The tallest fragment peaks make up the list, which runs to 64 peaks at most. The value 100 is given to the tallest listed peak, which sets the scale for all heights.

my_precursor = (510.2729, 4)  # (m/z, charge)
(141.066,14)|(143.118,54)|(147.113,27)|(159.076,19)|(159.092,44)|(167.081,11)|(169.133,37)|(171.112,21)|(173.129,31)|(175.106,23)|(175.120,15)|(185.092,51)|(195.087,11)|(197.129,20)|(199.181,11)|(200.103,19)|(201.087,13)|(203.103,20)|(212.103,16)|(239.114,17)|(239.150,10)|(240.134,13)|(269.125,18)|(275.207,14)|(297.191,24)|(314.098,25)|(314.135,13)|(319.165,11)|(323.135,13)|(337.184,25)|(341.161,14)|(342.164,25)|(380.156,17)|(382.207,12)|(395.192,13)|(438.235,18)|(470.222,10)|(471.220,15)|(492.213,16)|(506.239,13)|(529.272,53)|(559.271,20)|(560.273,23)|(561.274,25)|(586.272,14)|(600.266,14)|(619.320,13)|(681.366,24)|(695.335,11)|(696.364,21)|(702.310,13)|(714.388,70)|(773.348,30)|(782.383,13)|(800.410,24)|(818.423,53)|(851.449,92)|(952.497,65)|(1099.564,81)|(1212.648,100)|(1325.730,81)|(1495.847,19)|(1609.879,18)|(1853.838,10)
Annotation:
m/z 175.120: y1
m/z 529.272: y4
m/z 714.388: y6
m/z 851.449: y7
m/z 952.497: y8
m/z 1099.564: y9
m/z 1212.648: y10
m/z 1325.730: y11
m/z 1495.847: y13
m/z 1609.879: y14
m/z 203.103: b2
m/z 600.266: b6
m/z 185.092: b2-H2O
m/z 314.135: b3-H2O
m/z 695.335: b7-H2O
m/z 175.106: a2
m/z 143.118: internal-GL-CO
m/z 171.112: internal-GL
m/z 195.087: internal-HG
m/z 212.103: internal-PN
m/z 239.114: internal-TH
m/z 269.125: internal-PNG
m/z 382.207: internal-PNGL
Candidate: TTEPNGLILFTHGKPQER, very strong, 99%
Modifications: none
Chemical formula: C90H144N26O28
Calculated monoisotopic mass: 2037.0643 Da
Matched intensity: 52%
Cleavages seen: 12 of 17
Source protein: Neurexin-3 (NRXN3, Q9Y4C0)
Position in protein: 477-494
Residues the ladder does not order: E3-P4, G13-K14, P15-E17

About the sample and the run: Species sampled: Homo sapiens. Recorded for this sample: material: cerebrospinal fluid. Proteins were cut into peptides with trypsin. Measured on Q Exactive. Where isotope peaks gave a fragment's charge, it was converted to its singly charged m/z.